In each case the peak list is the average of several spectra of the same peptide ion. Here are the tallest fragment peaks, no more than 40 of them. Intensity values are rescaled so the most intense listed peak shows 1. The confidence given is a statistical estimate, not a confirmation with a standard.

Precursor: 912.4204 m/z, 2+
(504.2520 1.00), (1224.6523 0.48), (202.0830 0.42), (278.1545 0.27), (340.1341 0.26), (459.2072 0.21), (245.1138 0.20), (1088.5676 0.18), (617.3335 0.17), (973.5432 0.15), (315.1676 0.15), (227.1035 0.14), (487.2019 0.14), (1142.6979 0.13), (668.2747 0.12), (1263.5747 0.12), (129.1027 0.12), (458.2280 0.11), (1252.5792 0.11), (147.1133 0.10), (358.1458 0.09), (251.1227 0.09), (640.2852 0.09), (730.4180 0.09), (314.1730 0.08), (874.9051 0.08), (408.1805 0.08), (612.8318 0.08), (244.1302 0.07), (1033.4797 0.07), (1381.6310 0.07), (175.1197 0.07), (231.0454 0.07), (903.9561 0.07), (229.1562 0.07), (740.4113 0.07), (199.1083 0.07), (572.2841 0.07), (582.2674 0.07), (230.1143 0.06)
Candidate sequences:
#1 SNIQC[+305.0682]GSVLLPEMK | 0.99
Chemical formula: C74H126N20O27S3
Explained intensity: 49%
Backbone bonds with an ion: 9 of 13
Residues the ladder does not order: S1-N2, G6-V8, P11-E12
Assigned peaks: y1-H2O at 129.1027 | y1 at 147.1133 | b2 at 202.0830 | int. GSV at 244.1302 | y2 at 278.1545 | b3 at 315.1676 | int. PEM-H2O at 340.1341 | int. PEM at 358.1458 | y4 at 504.2520 | y5 at 617.3335 | y6 at 730.4180 | y9 at 973.5432 | y10 at 1381.6310

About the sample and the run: Species: Escherichia coli. MS/MS fragmentation: HCD.